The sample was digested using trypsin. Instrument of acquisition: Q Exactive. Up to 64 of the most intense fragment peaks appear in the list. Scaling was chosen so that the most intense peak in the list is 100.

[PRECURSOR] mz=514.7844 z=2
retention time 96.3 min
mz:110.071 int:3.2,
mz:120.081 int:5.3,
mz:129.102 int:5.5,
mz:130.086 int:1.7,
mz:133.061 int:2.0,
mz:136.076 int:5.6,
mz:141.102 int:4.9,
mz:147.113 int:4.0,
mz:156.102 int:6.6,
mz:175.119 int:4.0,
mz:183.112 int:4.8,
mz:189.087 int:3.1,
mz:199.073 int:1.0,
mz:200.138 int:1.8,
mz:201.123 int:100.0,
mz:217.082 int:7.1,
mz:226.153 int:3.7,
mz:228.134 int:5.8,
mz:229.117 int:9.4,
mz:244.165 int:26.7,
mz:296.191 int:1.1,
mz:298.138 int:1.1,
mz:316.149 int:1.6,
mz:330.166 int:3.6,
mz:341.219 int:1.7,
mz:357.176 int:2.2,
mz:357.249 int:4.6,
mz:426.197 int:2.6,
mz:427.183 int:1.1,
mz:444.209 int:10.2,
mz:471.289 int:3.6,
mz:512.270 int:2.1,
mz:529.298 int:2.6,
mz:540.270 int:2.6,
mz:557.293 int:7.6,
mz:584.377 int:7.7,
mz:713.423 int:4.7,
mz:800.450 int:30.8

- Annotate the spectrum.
  y1-H2O at 129.102; y1-NH3 at 130.086; y1 at 147.113; SE-CO internal at 189.087; SE-H2O internal at 199.073; LN-CO internal at 200.138; a2 at 201.123; SE internal at 217.082; y2-H2O at 226.153; LN internal at 228.134; b2 at 229.117; y2 at 244.165; b3-H2O at 298.138; b3 at 316.149; ISE internal at 330.166; LNL internal at 341.219; ELN internal at 357.176; y3 at 357.249; b4-H2O at 427.183; SELN internal at 444.209; y4 at 471.289; b5-H2O at 540.270; y5 at 584.377; y6 at 713.423; y7 at 800.450

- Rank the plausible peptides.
  DISELNLPK (99%)

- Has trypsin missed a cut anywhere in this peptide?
  No site was missed.

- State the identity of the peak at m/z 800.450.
  The peak at m/z 800.450 is y7: the last 7 residues (SELNLPK), charge 1+.